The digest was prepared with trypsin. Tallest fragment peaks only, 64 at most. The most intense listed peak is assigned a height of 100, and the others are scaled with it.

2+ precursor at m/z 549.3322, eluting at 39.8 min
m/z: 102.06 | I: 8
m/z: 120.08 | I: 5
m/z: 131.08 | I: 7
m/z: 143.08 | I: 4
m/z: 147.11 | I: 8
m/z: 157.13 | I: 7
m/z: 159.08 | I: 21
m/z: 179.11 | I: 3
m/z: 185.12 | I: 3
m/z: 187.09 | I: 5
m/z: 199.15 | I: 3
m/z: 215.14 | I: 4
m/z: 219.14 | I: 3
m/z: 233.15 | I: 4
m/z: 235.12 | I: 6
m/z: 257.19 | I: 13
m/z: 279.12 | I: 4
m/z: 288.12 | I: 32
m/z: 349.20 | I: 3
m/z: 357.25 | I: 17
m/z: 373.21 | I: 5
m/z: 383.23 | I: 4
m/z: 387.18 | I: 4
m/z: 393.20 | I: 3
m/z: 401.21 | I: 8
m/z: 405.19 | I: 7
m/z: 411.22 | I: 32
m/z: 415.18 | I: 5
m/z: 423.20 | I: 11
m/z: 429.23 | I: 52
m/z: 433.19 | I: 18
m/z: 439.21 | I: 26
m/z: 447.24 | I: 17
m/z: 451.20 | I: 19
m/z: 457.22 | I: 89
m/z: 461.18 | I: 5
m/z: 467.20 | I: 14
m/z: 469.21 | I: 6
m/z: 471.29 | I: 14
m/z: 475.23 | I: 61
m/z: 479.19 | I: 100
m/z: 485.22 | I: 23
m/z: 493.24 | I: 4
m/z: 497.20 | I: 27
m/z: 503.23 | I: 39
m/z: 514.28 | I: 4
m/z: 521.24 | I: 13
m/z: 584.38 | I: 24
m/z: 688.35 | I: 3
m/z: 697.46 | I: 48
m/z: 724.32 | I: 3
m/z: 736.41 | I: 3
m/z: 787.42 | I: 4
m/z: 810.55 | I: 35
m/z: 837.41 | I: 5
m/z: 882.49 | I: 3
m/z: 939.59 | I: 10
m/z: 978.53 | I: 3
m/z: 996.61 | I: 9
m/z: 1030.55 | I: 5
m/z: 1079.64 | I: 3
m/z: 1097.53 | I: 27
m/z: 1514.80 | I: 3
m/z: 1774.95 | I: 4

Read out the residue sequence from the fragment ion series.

The 2+ precursor at m/z 549.3322 corresponds to a neutral mass of 1096.650 Da.

y ladder, read from the C-terminal end, beginning with water plus a proton (19.018):
y1 147.11: +128.09 = K
y3 357.25: +210.14 = a gap that fits L/I + P (order open)
y4 471.29: +114.04 = N
y5 584.38: +113.09 = L/I
y6 697.46: +113.08 = L/I
y7 810.55: +113.09 = L/I
y8 939.59: +129.04 = E
y9 996.61: +57.02 = G
Step from the last y ion to MH+: 101.05 = T

b ions read from the N-terminal end; the starting point is a proton (1.007):
b2 159.08: +158.07 = a gap that fits A + S, or G + T (order open)
b3 288.12: +129.04 = E
b5 514.28: +226.16 = perhaps L/I + L/I

What the steps support is TGELLLN[210.14 Da]K; they leave the rest open. Mass does not tell L from I, so L stands for either.

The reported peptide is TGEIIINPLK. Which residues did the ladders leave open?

Gap 210.14 -> PL (210.137)
Its calculated mass is 1096.649 Da, and the precursor gives 1096.650.

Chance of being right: 99%
Marked peaks:
147.11: y(1)
159.08: b(2)
288.12: b(3)
357.25: y(3)
471.29: y(4)
514.28: b(5)
584.38: y(5)
697.46: y(6)
810.55: y(7)
939.59: y(8)
996.61: y(9)